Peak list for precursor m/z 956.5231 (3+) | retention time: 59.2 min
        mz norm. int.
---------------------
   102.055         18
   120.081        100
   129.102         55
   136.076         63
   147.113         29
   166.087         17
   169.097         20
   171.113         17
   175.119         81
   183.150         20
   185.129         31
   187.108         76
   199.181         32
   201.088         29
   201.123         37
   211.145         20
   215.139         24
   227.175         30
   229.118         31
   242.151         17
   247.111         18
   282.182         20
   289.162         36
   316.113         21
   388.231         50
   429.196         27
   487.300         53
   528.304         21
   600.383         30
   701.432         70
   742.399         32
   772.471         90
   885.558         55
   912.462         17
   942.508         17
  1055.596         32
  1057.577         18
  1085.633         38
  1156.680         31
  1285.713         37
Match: VM[+15.9949]QSGKPLVIVAEDVEAEALATLVVNR
Conf.: fairly confident
Modifications: oxidation on M2 | Elemental formula: C125H215N33O41S | Monoisotopic mass: 2866.5474 Da | Intensity explained: 61% | Backbone bonds with an ion: 13 of 26 | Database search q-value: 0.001 | Precursor neutral mass: 2866.547 Da
Assignments:
imm(E) 102.055
internal VA 171.113
y1 175.119
internal PL-28 183.150
internal AL 185.129
internal AE 201.088
internal VE-28 201.123
internal PL 211.145
internal TL 215.139
internal VE 229.118
b2 247.111
y2 289.162
internal AED 316.113
y3 388.231
internal VEAE 429.196
y4 487.300
y5 600.383
y6 701.432
b14^2+ 742.399
y7 772.471
y8 885.558
y10 1085.633
y11 1156.680
y12 1285.713

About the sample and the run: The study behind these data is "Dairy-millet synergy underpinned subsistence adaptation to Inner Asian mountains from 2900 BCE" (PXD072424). Experimental condition: organism: Homo sapiens; material: dental calculus; extract: EDTA demineralization, FASP tryptic digest. Enzyme used for proteolysis: trypsin. Spectra were acquired on Q Exactive HF.